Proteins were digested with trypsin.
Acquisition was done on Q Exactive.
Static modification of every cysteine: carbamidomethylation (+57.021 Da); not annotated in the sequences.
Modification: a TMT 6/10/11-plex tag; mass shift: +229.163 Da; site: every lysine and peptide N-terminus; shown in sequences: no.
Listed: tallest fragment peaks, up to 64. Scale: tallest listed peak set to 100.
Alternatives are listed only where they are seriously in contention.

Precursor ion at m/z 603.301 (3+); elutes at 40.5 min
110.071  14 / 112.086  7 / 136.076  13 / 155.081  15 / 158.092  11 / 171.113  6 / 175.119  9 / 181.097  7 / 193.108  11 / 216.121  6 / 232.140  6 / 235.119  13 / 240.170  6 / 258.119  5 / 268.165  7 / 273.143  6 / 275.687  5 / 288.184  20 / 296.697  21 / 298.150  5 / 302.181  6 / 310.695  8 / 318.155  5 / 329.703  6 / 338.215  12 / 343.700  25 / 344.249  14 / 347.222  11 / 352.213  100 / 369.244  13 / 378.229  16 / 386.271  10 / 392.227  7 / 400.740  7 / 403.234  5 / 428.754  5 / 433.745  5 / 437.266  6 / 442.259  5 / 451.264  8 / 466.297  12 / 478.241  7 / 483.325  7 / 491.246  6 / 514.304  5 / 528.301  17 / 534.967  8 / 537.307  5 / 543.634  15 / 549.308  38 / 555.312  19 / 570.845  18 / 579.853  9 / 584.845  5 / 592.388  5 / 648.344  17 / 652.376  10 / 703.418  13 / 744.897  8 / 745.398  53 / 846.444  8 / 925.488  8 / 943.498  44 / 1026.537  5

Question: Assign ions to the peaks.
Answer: 175.119 [y1], 232.140 [y2], 386.271 [b1], 483.325 [b2], 310.695 [b3²⁺], 158.092 [y1-NH3], 478.241 [y4-CH4SO], 648.344 [y6-CH4SO], 745.398 [y7-CH4SO], 846.444 [y8-CH4SO], 943.498 [y9-CH4SO], 466.297 [b2-NH3], 302.181 [b3-NH3²⁺], 703.418 [b4-H3PO4], 352.213 [b4-H3PO4²⁺], 400.740 [b5-H3PO4²⁺], 451.264 [b6-H3PO4²⁺], 491.246 [b6-H2O²⁺], 528.301 [b8-H3PO4²⁺], 584.845 [b9-H3PO4²⁺], 592.388 [a3], 268.165 [int(PGI)], 110.071 [immonium H], 112.086 [immonium R-NH3], 136.076 [immonium Y]

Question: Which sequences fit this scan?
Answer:
- RPHT[+79.9663]PTPGIYM[+15.9949]GR 99%

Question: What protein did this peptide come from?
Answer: Transformer-2 protein homolog beta (TRA2B, P62995), residues 198 to 210.